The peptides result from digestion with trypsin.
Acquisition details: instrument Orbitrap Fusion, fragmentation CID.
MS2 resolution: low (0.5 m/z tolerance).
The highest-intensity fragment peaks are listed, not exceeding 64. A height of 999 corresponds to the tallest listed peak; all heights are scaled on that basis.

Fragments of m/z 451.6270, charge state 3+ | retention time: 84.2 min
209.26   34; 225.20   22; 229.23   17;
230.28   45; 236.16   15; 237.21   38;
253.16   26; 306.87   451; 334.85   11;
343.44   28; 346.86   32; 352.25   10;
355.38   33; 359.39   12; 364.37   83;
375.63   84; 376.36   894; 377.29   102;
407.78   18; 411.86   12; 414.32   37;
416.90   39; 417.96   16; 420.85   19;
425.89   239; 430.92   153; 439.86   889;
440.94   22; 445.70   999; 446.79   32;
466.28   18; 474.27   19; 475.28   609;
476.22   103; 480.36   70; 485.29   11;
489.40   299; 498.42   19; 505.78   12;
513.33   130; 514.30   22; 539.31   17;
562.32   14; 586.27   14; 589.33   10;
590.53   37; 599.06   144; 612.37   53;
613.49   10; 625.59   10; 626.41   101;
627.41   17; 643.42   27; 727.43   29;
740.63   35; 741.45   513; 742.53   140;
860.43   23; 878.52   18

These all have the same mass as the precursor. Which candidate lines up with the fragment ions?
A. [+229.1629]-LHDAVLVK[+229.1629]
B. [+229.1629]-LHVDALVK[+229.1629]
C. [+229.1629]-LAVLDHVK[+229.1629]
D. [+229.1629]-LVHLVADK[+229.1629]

Option C. Series b and y, matched ions: 8 for A, 8 for B, 16 for C and 6 for D.

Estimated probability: 0.99
What each peak is: y3++ = 306.87, y4++ = 364.37, y1 = 376.36, y1 isotope = 377.29, b2 = 414.32, b6-H2O++ = 430.92, b6++ = 439.86, parent-H2O+++ = 445.70, y2 = 475.28, y2 isotope = 476.22, b7-H2O++ = 480.36, b7++ = 489.40, b3 = 513.33, b3 isotope = 514.30, y3 = 612.37, y3 isotope = 613.49, b4 = 626.41, b4 isotope = 627.41, y4 = 727.43, b5 = 741.45, b5 isotope = 742.53, b6-H2O = 860.43, b6 = 878.52